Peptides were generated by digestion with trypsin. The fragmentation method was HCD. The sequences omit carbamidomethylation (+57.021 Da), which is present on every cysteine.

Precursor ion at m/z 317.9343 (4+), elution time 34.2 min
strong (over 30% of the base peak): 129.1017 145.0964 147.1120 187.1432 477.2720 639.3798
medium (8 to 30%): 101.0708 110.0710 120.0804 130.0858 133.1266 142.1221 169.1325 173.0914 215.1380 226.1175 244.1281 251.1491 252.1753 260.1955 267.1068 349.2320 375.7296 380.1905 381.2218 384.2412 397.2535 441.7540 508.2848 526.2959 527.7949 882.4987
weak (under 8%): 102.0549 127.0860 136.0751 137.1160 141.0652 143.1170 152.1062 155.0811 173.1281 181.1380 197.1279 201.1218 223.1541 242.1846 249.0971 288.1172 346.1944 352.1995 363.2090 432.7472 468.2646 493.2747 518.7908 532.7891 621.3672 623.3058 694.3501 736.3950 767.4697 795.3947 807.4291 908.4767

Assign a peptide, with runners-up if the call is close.
TLTADKLEHLK 99%

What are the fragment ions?
imm(E) at 102.0549 | imm(H) at 110.0710 | y1-H2O at 129.1017 | y1-NH3 at 130.0858 | int TA-CO at 145.0964 | y1 at 147.1120 | int TA-H2O at 155.0811 | int TA at 173.0914 | a2 at 187.1432 | b2-H2O at 197.1279 | b2 at 215.1380 | int HL-CO at 223.1541 | y2-H2O at 242.1846 | int DK at 244.1281 | int EH-H2O at 249.0971 | int HL at 251.1491 | y2 at 260.1955 | int EH at 267.1068 | int TAD at 288.1172 | y9+++ at 352.1995 | b7-H2O++ at 363.2090 | y6-NH3++ at 375.7296 | int LEH at 380.1905 | y6++ at 384.2412 | y3 at 397.2535 | y7-H2O++ at 432.7472 | y7++ at 441.7540 | y8-H2O++ at 468.2646 | y8++ at 477.2720 | int LEHL at 493.2747 | y4-H2O at 508.2848 | y9-H2O++ at 518.7908 | y4 at 526.2959 | y9++ at 527.7949 | y5-H2O at 621.3672 | y5 at 639.3798 | y6 at 767.4697 | y7 at 882.4987

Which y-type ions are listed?
y1, y2, y3, y4, y5, y6, y7, y8 and y9.